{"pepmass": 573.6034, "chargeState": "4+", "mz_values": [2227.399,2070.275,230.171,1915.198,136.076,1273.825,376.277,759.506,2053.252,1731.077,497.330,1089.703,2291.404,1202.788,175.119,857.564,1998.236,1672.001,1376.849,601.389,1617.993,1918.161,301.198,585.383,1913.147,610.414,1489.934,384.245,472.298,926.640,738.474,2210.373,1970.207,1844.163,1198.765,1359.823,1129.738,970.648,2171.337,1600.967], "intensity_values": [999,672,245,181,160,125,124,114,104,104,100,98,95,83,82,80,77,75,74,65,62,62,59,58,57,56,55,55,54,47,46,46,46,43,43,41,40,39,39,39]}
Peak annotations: 230.171 whole tag, 1915.198 y12+, 759.506 y4+, 1731.077 y10+, 497.330 b3-CH4SO+, 2291.404 precursor+, 175.119 y1+, 1376.849 y7+, 1617.993 y9+, 610.414 b4-CH4SO+, 1489.934 y8+, 384.245 b2-CH4SO+, 738.474 b5-CH4SO+, 1844.163 y11+, 1359.823 y7-NH3+, 1600.967 y9-NH3+
Best candidate: [TMT6plex]-M[Oxidation]AILQIMK[TMT6plex]ELNK[TMT6plex]R (99%)
PTMs: a TMT 6/10/11-plex tag on the N-terminus, oxidation on M1, a TMT 6/10/11-plex tag on K8 and a TMT 6/10/11-plex tag on K12
Elemental formula: C93[13C]12H186N23[15N]3O25S2
Monoisotopic mass: 2290.3838 Da
Mass error: +0.3 ppm
Bonds covered: 8 of 12
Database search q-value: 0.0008
Protein: Transcription intermediary factor 1-beta (TRIM28, Q13263)
Species: Homo sapiens
Neutral mass: 2290.384 Da

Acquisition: organism=Homo sapiens. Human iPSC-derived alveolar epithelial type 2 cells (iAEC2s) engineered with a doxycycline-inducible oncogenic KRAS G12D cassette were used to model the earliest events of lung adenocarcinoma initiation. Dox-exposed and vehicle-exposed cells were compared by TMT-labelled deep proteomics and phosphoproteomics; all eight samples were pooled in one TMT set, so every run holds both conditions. Sample details: strain: iPSC line with NKX2-1 GFP and SFTPC tdTomato reporters; material: iPSC-derived alveolar epithelial type 2 cells; genotype: doxycycline-inducible KRAS G12D in AAVS1; extract: whole proteome; tmt mix: doxycycline vs vehicle. The protease used was trypsin. Run on Q Exactive HF-X. Fragment peaks have been charge-reduced to 1+ wherever their charge could be determined.